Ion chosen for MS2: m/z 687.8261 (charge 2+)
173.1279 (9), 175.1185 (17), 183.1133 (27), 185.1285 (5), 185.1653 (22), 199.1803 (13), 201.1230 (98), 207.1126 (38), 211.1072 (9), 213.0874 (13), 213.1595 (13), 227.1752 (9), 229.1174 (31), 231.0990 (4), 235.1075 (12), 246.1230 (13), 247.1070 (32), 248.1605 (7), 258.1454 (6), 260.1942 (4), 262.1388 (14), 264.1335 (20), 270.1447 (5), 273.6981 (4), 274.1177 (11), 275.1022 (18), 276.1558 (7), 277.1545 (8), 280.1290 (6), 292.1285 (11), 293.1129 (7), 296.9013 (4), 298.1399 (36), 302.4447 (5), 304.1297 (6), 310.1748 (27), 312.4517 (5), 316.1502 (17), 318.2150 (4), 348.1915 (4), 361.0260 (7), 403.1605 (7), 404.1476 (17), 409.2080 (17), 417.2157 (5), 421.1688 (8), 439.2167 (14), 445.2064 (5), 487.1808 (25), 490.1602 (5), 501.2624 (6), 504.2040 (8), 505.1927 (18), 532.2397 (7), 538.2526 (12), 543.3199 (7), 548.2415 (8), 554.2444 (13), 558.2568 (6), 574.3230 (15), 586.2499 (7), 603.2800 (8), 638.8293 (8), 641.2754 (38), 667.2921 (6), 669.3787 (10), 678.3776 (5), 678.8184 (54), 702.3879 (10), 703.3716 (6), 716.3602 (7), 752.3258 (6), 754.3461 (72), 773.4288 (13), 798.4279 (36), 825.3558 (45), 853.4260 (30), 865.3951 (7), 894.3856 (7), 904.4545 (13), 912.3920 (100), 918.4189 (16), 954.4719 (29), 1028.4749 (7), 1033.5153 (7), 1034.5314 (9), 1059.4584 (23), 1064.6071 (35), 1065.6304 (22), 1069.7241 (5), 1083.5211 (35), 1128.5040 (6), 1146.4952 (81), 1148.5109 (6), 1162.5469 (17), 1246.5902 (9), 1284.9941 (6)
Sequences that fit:
1. QYETVLSDYEK, probability 99%
PTMs: none | Elemental formula: C61H91N13O23 | Theoretical neutral mass: 1373.6351 Da | Share of listed intensity explained: 24% | Cleavages seen: 8 of 10 | Protein match: Ribonucleoside-diphosphate reductase subunit beta (nrdB, O67475) | Protein positions: 73-83 | Organism: Aquifex aeolicus | Stretches of unproven order: V5-L6, E10-K11
Matched peaks:
- 276.1558: y2
- 439.2167: y3
- 554.2444: y4
- 641.2754: y5
- 853.4260: y7
- 954.4719: y8
- 1083.5211: y9
- 1246.5902: y10
- 292.1285: b2
- 421.1688: b3
- 258.1454: y2-H2O
- 274.1177: b2-H2O
- 275.1022: b2-NH3
- 403.1605: b3-H2O
- 404.1476: b3-NH3
- 504.2040: b4-H2O
- 505.1927: b4-NH3
- 603.2800: b5-H2O
- 716.3602: b6-H2O
- 918.4189: b8-H2O
- 264.1335: a2
- 678.8184: precursor-H2O++
Likely also present: EVSFSASEEFDK, 2+, precursor 687.80. Ions: b2 229.1174, y2 262.1388, b3 316.1502, y3 409.2080, y4 538.2526, y5 667.2921, y7 825.3558, y8 912.3920, y9 1059.4584, y10 1146.4952

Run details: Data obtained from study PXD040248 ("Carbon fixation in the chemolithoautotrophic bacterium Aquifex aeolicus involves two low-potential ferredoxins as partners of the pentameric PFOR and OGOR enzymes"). The sample was taken from Aquifex aeolicus. Peptides were produced with trypsin as the protease. MS instrument: Q Exactive | fragmentation: HCD.